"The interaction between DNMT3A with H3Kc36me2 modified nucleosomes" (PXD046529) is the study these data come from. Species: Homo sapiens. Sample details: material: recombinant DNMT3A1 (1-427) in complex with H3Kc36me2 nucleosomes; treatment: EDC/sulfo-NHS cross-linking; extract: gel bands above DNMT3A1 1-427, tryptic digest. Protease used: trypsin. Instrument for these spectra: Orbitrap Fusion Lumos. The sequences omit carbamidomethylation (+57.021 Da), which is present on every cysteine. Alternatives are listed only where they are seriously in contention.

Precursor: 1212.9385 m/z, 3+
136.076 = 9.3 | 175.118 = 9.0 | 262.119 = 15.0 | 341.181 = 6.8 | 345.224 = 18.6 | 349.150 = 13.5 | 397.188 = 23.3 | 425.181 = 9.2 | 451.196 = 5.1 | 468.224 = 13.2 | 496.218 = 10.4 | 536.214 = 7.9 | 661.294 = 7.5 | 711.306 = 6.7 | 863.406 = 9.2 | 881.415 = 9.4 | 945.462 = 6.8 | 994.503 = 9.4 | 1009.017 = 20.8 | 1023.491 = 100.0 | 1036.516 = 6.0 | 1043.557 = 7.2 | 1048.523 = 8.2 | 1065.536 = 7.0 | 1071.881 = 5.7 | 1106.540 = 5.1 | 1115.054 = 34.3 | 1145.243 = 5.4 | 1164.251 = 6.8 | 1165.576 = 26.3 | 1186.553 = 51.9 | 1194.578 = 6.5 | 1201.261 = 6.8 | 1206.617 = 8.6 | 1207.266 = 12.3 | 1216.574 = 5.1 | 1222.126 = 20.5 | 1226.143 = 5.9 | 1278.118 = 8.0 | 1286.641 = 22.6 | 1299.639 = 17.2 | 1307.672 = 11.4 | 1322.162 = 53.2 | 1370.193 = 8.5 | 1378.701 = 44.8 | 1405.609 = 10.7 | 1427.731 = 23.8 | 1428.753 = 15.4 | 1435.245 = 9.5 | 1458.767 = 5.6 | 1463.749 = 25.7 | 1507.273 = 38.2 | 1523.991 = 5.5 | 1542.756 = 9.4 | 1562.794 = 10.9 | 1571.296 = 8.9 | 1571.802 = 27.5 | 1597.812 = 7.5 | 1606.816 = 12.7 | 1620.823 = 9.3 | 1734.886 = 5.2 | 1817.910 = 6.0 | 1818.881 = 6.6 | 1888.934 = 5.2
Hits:
1) FGGYAQSGLLAEITPDKAFQDKLYPFTW[+31.9898]DAVR	strong, 85%
2) anything else	very weak, 15%
Mods: dioxidation on W28
Formula: C169H246N40O50
Mass error: +0.0 ppm
Intensity explained: 86%
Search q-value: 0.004
Protein: Maltose/maltodextrin-binding periplasmic protein (malE, P0AEX9)
Protein's organism: Escherichia coli
Peak annotations:
136.076 = 9.3 "imm Y" | 175.118 = 9.0 "y1" | 262.119 = 15.0 "b3" | 341.181 = 6.8 "PDK internal" | 345.224 = 18.6 "y3" | 349.150 = 13.5 "GGYA internal" | 397.188 = 23.3 "a4" | 425.181 = 9.2 "b4" | 451.196 = 5.1 "unassigned" | 468.224 = 13.2 "a5" | 496.218 = 10.4 "b5" | 536.214 = 7.9 "unassigned" | 661.294 = 7.5 "y5-NH3" | 711.306 = 6.7 "b7" | 863.406 = 9.2 "b9-H2O" | 881.415 = 9.4 "b9" | 945.462 = 6.8 "unassigned" | 994.503 = 9.4 "b10" | 1009.017 = 20.8 "y16++" | 1023.491 = 100.0 "y8" | 1036.516 = 6.0 "unassigned" | 1043.557 = 7.2 "unassigned" | 1048.523 = 8.2 "b11-NH3" | 1065.536 = 7.0 "b11" | 1071.881 = 5.7 "unassigned" | 1106.540 = 5.1 "y18-NH3++" | 1115.054 = 34.3 "y18++" | 1145.243 = 5.4 "unassigned" | 1164.251 = 6.8 "unassigned" | 1165.576 = 26.3 "y19++" | 1186.553 = 51.9 "y9" | 1194.578 = 6.5 "b12" | 1201.261 = 6.8 "unassigned" | 1206.617 = 8.6 "unassigned" | 1207.266 = 12.3 "precursor-NH3+++" | 1216.574 = 5.1 "unassigned" | 1222.126 = 20.5 "y20++" | 1226.143 = 5.9 "b23++" | 1278.118 = 8.0 "y21-NH3++" | 1286.641 = 22.6 "y21++" | 1299.639 = 17.2 "y10" | 1307.672 = 11.4 "b13" | 1322.162 = 53.2 "y22++" | 1370.193 = 8.5 "y23-NH3++" | 1378.701 = 44.8 "y23++" | 1405.609 = 10.7 "unassigned" | 1427.731 = 23.8 "y11" | 1428.753 = 15.4 "unassigned" | 1435.245 = 9.5 "y24++" | 1458.767 = 5.6 "unassigned" | 1463.749 = 25.7 "y25++" | 1507.273 = 38.2 "y26++" | 1523.991 = 5.5 "unassigned" | 1542.756 = 9.4 "y12" | 1562.794 = 10.9 "y27-NH3++" | 1571.296 = 8.9 "y27++" | 1571.802 = 27.5 "y27++ iso1" | 1597.812 = 7.5 "y28-H2O++" | 1606.816 = 12.7 "y28++" | 1620.823 = 9.3 "unassigned" | 1734.886 = 5.2 "unassigned" | 1817.910 = 6.0 "unassigned" | 1818.881 = 6.6 "unassigned" | 1888.934 = 5.2 "y15"